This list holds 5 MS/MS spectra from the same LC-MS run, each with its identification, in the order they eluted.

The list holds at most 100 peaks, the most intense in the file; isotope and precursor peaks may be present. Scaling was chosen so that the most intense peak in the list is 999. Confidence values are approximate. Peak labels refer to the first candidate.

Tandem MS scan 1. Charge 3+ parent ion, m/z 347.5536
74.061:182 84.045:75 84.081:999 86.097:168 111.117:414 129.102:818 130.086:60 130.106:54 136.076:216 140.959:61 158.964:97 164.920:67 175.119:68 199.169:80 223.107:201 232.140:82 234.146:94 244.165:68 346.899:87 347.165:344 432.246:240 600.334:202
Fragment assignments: [(74.061, "y1^2+"), (234.146, "y2"), (432.246, "y4"), (600.334, "y6"), (129.102, "y1-H2O"), (130.086, "y1-NH3"), (84.081, "Imm-K-NH3"), (86.097, "Imm-L/I"), (130.106, "y1-H2O isotope")]
Call: KLAKPAPTSK (90%)

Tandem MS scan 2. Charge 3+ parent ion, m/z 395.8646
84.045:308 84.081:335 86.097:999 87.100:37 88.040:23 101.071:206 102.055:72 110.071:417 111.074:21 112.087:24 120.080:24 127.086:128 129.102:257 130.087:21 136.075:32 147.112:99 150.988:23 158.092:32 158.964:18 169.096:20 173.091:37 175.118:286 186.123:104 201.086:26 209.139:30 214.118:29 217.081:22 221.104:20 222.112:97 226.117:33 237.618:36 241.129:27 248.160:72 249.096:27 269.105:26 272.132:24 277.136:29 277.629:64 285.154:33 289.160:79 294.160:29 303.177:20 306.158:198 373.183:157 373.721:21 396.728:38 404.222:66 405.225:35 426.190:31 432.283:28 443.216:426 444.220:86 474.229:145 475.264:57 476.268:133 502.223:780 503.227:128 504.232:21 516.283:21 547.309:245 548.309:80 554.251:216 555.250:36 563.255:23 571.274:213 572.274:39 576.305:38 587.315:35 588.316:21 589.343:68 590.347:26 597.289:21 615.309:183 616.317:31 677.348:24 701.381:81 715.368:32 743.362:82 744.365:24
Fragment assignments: [(175.118, "y1"), (306.158, "y2"), (443.216, "y3"), (222.112, "y3^2+"), (571.274, "y4"), (373.183, "b3"), (502.223, "b4"), (615.309, "b5"), (743.362, "b6"), (158.092, "y1-NH3"), (426.190, "y3-NH3"), (554.251, "y4-NH3"), (277.629, "y4-NH3^2+"), (241.129, "b2-NH3"), (474.229, "a4"), (587.315, "a5"), (715.368, "a6"), (269.105, "int HM"), (272.132, "int RD"), (84.045, "Imm-E-H2O"), (86.097, "Imm-L/I"), (88.040, "Imm-D"), (101.071, "Imm-Q"), (102.055, "Imm-E"), (110.071, "Imm-H"), (112.087, "Imm-R-NH3"), (87.100, "Imm-L/I isotope"), (111.074, "Imm-H isotope"), (444.220, "y3 isotope"), (503.227, "b4 isotope"), (504.232, "b4 2nd isotope"), (555.250, "y4-NH3 isotope"), (572.274, "y4 isotope"), (588.316, "a5 isotope"), (616.317, "b5 isotope"), (744.365, "b6 isotope")]
Call: TRDEIQHMR (99%)

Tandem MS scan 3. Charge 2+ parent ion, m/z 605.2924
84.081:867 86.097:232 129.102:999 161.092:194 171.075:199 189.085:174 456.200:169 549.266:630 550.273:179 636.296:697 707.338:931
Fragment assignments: [(549.266, "y5"), (636.296, "y6"), (707.338, "y7"), (189.085, "b2"), (129.102, "y1-H2O"), (171.075, "b2-H2O"), (161.092, "a2"), (84.081, "Imm-K-NH3"), (86.097, "Imm-L/I"), (550.273, "y5 isotope")]
Call: STSNLASPMSSK (90%)

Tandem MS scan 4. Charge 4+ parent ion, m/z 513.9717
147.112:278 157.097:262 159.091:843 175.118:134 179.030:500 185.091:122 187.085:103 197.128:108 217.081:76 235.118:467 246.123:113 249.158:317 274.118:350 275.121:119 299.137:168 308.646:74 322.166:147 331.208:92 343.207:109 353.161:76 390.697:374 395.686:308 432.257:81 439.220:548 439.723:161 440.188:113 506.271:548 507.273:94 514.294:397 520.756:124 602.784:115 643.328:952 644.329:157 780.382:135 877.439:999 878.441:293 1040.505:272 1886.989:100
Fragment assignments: [(175.118, "y1"), (343.207, "y3"), (506.271, "y4"), (643.328, "y5"), (322.166, "y5^2+"), (780.382, "y6"), (390.697, "y6^2+"), (877.439, "y7"), (439.220, "y7^2+"), (1040.505, "y8"), (520.756, "y8^2+"), (179.030, "a2"), (157.097, "int PS-CO"), (185.091, "int PS"), (235.118, "int PH"), (246.123, "int SW-CO"), (274.118, "int SW"), (159.091, "Imm-W"), (275.121, "int SW isotope"), (439.723, "y7^2+ isotope"), (507.273, "y4 isotope"), (644.329, "y5 isotope"), (878.441, "y7 isotope")]
Call: GC(mmts)PSWSWYYPHHYAPR (90%)

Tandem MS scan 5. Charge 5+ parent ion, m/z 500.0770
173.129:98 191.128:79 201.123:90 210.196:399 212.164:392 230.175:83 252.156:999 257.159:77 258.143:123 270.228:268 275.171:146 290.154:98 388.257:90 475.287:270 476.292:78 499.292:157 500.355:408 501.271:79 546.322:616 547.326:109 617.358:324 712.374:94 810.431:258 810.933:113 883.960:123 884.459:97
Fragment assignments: [(275.171, "y2"), (388.257, "y3"), (475.287, "y4"), (546.322, "y5"), (617.358, "y6"), (712.374, "b12^2+"), (883.960, "b15^2+"), (257.159, "y2-H2O"), (258.143, "y2-NH3"), (810.431, "b14-H2O^2+"), (173.129, "int SI-CO"), (201.123, "int SI"), (476.292, "y4 isotope"), (547.326, "y5 isotope"), (810.933, "b14-H2O^2+ isotope"), (884.459, "b15^2+ isotope")]
Call: LKEKELESSIHELTEIAASLQK (90%)

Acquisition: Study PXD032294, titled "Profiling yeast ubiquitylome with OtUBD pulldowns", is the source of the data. The sample was obtained from Saccharomyces cerevisiae. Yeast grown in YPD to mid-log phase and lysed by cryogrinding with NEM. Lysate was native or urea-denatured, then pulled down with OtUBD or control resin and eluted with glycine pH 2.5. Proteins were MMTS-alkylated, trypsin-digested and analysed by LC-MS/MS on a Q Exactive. Conditions of this sample: material: whole cell lysate, affinity pulldown eluate; medium: YPD; time: mid-exponential phase. Cleaved with trypsin. Instrument | Q Exactive.